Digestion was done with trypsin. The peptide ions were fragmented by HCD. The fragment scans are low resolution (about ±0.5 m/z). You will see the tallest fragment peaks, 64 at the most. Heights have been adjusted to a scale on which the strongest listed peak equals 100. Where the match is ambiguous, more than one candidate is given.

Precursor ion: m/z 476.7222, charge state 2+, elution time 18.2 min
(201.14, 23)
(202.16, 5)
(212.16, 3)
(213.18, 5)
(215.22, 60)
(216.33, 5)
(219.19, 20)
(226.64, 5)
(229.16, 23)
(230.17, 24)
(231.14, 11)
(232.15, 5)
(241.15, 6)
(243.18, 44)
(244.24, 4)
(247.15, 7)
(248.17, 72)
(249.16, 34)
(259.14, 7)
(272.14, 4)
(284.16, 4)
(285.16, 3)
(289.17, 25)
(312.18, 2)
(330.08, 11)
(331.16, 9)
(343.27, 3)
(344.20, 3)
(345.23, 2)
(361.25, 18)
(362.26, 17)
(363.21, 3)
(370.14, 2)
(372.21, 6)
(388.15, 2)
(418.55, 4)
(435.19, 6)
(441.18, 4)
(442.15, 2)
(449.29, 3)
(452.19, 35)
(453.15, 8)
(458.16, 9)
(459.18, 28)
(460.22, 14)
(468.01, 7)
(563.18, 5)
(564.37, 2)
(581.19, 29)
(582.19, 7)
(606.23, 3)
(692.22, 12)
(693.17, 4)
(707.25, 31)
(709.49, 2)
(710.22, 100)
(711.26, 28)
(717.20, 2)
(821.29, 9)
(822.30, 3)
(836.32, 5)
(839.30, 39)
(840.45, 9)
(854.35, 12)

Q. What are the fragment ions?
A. 215.22 is a2, 232.15 is y2, 243.18 is b2, 272.14 is y3-NH3, 289.17 is y3, 344.20 is a3, 372.21 is b3, 435.19 is y4-NH3, 452.19 is y4, 453.15 is y4 iso1, 563.18 is y5-H2O, 564.37 is y5-H2O iso1, 581.19 is y5, 582.19 is y5 iso1, 692.22 is y6-H2O, 693.17 is y6-H2O iso1, 710.22 is y6, 711.26 is y6 iso1, 821.29 is y7-H2O, 839.30 is y7, 840.45 is y7 iso1

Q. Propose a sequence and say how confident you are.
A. LEEEYGGR [99%]

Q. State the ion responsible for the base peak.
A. The signal at m/z 710.22 corresponds to y6, namely the last 6 residues (EEYGGR), charge 1+.

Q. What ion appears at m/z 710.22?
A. m/z 710.22 represents y6, namely the last 6 residues (EEYGGR), charge 1+.

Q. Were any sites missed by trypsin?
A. It has none.